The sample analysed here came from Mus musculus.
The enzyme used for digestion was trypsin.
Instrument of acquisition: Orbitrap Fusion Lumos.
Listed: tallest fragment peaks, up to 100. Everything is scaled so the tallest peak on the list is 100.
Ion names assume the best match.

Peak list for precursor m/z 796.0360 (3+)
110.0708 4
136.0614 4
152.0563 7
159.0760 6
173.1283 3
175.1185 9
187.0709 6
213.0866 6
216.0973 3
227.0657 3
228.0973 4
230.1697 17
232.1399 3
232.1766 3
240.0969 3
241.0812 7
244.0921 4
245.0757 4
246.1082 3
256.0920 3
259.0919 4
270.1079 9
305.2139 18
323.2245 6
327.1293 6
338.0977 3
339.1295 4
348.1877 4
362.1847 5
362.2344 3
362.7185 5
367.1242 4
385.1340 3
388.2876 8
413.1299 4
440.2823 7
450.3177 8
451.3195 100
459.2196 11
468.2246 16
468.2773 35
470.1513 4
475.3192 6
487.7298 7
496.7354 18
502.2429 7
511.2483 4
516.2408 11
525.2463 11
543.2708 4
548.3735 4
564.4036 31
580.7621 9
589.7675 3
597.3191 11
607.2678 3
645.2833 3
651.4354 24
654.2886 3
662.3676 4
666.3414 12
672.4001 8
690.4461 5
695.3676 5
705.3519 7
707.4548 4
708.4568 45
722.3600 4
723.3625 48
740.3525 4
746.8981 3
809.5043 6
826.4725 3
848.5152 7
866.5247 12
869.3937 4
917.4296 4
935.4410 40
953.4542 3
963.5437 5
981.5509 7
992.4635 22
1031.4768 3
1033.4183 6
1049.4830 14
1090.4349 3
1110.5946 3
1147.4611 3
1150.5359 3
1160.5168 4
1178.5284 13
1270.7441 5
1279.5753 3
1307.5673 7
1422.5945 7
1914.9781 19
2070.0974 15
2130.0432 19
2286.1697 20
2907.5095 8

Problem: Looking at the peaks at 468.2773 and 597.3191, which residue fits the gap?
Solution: The gap amounts to 129.0418; the matching residue is glutamate (E) at residue mass 129.0426.

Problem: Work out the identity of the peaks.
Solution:
y1 451.3195
y2 564.4036
y3 651.4354
y4 708.4568
y5 809.5043
y6 866.5247
y7 981.5509
y8 1110.5946
b1 468.2773
b2 597.3191
b6 1033.4183
b7 1090.4349
b8 1147.4611
y4-H2O 690.4461
y6-H2O 848.5152
y7-H2O 963.5437
b3-H3PO4 666.3414
b4-H3PO4 723.3625
b6-H3PO4 935.4410
b7-H3PO4 992.4635
b8-H3PO4 1049.4830
b9-H3PO4 1178.5284
b10-H3PO4 1307.5673
b11-H3PO4 1422.5945
a1 440.2823
int(GT) 159.0760
int(GE) 187.0709
int(PD) 213.0866
int(GTG) 216.0973
int(ED-H2O) 227.0657
int(TGS-H2O) 228.0973
int(EE-H2O) 241.0812
int(GGE) 244.0921
int(ED) 245.0757
int(TGS) 246.1082
int(EE) 259.0919
int(GPD) 270.1079
int(GPDG) 327.1293
whole tag 305.2139

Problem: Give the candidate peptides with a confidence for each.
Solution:
- [TMTpro]-YES[Phospho]GPDGGEEDGTGSLK[TMTpro]	99%

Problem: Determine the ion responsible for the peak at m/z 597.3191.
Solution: Ion: b2. m/z: 597.3191. Corresponds to the first 2 residues (YE), charge 1+.

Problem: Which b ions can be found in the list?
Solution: b1, b2, b6, b7 and b8.

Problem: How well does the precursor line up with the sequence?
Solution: The theoretical m/z is 796.0363, which gives an error of -0.4 ppm.

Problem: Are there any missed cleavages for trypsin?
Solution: No.